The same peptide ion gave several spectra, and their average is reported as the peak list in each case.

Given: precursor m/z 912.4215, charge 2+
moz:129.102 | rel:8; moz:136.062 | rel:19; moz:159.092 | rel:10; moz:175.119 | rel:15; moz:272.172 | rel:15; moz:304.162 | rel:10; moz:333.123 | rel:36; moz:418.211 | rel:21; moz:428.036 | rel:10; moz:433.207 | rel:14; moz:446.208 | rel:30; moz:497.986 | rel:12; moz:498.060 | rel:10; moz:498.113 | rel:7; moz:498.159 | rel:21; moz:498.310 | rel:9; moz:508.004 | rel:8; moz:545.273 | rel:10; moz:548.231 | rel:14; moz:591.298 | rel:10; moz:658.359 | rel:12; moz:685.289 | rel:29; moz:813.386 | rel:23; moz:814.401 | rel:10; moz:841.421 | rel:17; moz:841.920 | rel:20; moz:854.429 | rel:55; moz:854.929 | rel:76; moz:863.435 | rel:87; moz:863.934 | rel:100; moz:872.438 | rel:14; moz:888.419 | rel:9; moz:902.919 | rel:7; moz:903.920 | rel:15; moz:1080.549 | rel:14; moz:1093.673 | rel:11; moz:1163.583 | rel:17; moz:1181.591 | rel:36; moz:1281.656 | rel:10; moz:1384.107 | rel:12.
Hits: {"MSNLVTS(+79.97)VVKHDEER": "95%"}
Chemical formula: C72H123N22O29PS
Theoretical neutral mass: 1822.8285 Da
Matched intensity: 53%
Protein match: 30S ribosome-binding factor (rbfA, P0A7G2)
Protein's organism: Escherichia coli
Fragment matches: 175.119 -> y1 +R | 304.162 -> y2 +E | 433.207 -> y3 +E | 548.231 -> y4 +D | 685.289 -> y5 +H | 813.386 -> y6 +K | 333.123 -> b3 +MSN | 446.208 -> b4 +L | 545.273 -> b5 +V | 1080.549 -> y9-H3PO4 | 1181.591 -> y10-H3PO4 | 591.298 -> y10-H3PO4^2 | 418.211 -> a4 | 863.435 -> precursor-H3PO4^2 | 814.401 -> y6 iso1 | 863.934 -> precursor-H3PO4^2 iso1

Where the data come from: The sample derives from Escherichia coli. The peptide ions were fragmented by HCD.